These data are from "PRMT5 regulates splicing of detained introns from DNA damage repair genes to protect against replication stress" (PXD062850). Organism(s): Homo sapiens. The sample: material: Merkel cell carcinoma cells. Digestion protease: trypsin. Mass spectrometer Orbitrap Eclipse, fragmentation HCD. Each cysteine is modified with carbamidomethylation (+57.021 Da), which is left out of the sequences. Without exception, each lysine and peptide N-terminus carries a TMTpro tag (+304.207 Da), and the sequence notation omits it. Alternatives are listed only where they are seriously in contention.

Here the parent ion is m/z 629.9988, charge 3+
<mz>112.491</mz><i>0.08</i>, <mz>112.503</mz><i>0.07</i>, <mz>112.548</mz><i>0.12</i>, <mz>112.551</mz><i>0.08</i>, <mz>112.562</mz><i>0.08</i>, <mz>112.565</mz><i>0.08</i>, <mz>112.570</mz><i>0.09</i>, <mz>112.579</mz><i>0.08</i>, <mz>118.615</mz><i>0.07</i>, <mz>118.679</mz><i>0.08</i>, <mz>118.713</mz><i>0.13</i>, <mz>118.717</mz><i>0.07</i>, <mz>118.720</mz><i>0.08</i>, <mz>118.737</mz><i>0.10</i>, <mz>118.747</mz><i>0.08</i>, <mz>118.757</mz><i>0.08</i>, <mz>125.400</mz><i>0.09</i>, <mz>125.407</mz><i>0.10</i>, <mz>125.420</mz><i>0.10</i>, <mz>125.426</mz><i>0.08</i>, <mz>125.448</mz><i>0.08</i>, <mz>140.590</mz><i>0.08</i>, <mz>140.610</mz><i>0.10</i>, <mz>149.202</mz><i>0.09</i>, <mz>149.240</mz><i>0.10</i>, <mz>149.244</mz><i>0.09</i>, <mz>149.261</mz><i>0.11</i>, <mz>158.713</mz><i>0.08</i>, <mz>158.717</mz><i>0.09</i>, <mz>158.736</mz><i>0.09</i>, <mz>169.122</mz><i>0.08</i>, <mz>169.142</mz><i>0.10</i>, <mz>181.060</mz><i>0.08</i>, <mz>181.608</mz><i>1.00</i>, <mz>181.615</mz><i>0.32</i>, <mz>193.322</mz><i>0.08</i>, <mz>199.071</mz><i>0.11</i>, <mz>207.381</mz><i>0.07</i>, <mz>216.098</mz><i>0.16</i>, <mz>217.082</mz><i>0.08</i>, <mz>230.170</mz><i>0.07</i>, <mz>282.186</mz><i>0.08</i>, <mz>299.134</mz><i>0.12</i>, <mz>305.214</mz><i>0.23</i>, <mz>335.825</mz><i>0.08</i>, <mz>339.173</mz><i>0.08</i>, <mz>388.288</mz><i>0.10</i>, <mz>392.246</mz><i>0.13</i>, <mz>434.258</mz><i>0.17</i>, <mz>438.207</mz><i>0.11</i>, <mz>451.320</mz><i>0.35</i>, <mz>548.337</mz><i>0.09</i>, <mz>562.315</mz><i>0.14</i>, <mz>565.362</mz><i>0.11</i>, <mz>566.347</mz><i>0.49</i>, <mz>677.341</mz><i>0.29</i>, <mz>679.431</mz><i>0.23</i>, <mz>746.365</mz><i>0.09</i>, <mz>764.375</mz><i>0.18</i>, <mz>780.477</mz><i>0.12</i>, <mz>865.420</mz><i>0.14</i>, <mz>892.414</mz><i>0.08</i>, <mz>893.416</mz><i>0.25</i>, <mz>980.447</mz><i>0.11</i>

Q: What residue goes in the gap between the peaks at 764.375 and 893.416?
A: Peak-to-peak difference 129.041; matches glutamate (E), residue mass 129.043.

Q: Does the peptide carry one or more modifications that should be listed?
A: No, none.

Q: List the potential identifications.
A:
#1 EQDSESQTLDK	99%

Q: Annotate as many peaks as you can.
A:
566.35: y2
451.32: y1
677.34: b3
893.42: b5
305.21: whole tag
679.43: y3
764.38: b4
434.26: b1
865.42: a5
562.32: b2
780.48: y4
980.45: b6
746.37: b4-H2O
548.34: y2-H2O

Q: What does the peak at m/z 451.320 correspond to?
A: m/z 451.320 = y1; the last residue (K), charge 1+.

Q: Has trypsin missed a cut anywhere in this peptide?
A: Missed sites: 0.

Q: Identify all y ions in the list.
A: y1, y2, y3 and y4.